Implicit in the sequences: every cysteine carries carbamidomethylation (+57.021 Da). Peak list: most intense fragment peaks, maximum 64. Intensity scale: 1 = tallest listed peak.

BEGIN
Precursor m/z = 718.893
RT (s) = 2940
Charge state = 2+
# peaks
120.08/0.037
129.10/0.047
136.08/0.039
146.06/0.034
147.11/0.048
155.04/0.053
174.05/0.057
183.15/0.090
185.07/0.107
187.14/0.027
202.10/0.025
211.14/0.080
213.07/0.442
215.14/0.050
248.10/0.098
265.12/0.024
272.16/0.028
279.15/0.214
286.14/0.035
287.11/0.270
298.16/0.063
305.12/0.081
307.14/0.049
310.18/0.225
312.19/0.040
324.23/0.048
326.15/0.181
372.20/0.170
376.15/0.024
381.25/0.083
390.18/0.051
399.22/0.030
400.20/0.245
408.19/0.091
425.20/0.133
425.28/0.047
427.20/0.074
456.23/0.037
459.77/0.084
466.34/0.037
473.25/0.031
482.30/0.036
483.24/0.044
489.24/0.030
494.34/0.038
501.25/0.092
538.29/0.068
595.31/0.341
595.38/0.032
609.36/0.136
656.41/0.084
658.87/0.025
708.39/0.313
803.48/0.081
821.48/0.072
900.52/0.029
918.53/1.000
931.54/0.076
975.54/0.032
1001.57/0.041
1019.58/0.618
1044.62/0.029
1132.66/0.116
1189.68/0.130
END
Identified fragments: y1 = 147.11; y2 = 310.18; y3 = 425.20; y4 = 538.29; y5 = 595.31; y6 = 708.39; y7 = 821.48; y8 = 918.53; y8++ = 459.77; y9 = 1019.58; y10 = 1132.66; y11 = 1189.68; b2 = 248.10; b3 = 305.12; y1-H2O = 129.10; y8-H2O = 900.52; y9-H2O = 1001.57; b3-H2O = 287.11; b4-H2O = 400.20; b5-H2O = 501.25; int. PI-CO = 183.15; int. IT-CO = 187.14; int. PI = 211.14; int. IT = 215.14; int. GIT = 272.16; int. GID = 286.14; int. ITP = 312.19; int. PII = 324.23; int. PIIG = 381.25; int. IGID = 399.22; int. ITPI = 425.28; int. PIIGI = 494.34; int. PIIGID = 609.36; Y immonium = 136.08
Call: GW(+3.99)GITPIIGIDYK (confidence 0.90)
Mods: oxidation to kynurenine on W2 | Calculated mass: 1435.7711 Da | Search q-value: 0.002 | Residues whose order the peaks leave open: G1-W2

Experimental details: Material from Prevotella intermedia ATCC 25611 = DSM 20706 was analysed. The sample: strain: ATCC 25611. Protease: trypsin. What were the spectra measured on? Orbitrap Fusion Lumos.